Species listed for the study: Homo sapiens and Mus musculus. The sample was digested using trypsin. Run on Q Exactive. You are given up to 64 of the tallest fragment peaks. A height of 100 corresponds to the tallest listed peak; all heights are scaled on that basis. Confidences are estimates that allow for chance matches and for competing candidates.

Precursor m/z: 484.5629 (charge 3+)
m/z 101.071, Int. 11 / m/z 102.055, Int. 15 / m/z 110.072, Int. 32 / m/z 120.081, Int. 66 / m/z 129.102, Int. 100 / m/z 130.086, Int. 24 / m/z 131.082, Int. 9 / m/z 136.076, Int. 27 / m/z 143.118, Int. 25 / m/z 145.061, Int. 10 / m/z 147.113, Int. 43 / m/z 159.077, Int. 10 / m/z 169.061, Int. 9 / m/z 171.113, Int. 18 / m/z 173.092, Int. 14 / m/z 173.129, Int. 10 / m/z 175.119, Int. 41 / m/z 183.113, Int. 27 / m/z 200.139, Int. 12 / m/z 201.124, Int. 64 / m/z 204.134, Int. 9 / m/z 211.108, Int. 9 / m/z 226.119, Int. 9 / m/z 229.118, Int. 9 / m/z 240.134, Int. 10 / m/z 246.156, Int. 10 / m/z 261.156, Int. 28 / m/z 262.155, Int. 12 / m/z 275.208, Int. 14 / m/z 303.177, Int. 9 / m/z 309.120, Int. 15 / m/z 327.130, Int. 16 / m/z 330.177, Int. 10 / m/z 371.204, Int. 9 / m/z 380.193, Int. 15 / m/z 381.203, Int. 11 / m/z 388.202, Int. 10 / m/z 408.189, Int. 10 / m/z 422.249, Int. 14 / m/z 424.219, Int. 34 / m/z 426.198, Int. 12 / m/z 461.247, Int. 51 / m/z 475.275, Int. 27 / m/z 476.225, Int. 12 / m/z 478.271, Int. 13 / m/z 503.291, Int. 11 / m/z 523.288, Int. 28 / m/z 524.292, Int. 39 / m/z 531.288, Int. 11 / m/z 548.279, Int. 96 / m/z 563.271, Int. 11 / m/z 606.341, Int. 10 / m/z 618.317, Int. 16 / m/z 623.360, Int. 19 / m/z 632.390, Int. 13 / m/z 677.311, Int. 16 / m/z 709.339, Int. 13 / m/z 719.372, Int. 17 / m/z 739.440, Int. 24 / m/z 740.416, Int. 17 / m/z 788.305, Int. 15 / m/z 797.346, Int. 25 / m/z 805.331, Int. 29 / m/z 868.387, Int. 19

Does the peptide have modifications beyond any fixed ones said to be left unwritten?
Nope.

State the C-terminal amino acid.
Arginine, symbol R.

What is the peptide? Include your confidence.
KMQMDGNVSGTQR
Match probability: 99%
Not ruled out: n/a

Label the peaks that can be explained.
101.07 Imm-Q | 175.12 y1 | 303.18 y2 | 309.12 b5-NH3 2+ | 381.20 y7 2+ | 388.20 b3 | 461.25 y4 | 548.28 y5 | 788.31 b7-NH3 | 805.33 b7

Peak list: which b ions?
b3 and b7.